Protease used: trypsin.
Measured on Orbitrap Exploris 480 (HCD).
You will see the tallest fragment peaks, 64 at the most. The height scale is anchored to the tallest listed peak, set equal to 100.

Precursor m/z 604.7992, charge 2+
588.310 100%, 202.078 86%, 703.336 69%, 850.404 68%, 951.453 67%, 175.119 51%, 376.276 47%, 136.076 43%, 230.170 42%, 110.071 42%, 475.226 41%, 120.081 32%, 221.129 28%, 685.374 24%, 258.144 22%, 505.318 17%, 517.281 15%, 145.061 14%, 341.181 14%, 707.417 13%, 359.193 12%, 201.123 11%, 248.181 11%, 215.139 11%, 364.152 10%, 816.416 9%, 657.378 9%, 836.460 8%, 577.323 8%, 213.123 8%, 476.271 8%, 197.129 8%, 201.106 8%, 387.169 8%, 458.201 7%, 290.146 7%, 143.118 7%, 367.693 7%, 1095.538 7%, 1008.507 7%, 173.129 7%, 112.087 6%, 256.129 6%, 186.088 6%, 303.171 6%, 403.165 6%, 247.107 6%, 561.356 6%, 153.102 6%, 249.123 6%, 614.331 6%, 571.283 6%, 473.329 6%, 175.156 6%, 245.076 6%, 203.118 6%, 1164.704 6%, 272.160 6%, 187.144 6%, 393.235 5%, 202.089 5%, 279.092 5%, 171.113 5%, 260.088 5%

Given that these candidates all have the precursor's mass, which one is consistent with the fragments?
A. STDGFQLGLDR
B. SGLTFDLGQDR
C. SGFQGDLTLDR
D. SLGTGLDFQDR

Option: B; peptide: SGLTFDLGQDR.

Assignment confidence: 99%
Fragment ions: y5 = 588.310; y6 = 703.336; y7 = 850.404; y8 = 951.453; y1 = 175.119; y4 = 475.226; imm F = 120.081; internal TF-CO = 221.129; b3 = 258.144; b2 = 145.061; b4-H2O = 341.181; b4 = 359.193; internal LT = 215.139; internal TFD = 364.152; internal LT-H2O = 197.129; y4-NH3 = 458.201; y2 = 290.146; internal GL-CO = 143.118; imm R-NH3 = 112.087; internal GQ = 186.088; internal TF = 249.123; y5-NH3 = 571.283; internal GLT = 272.160; internal LT-CO = 187.144; internal GL = 171.113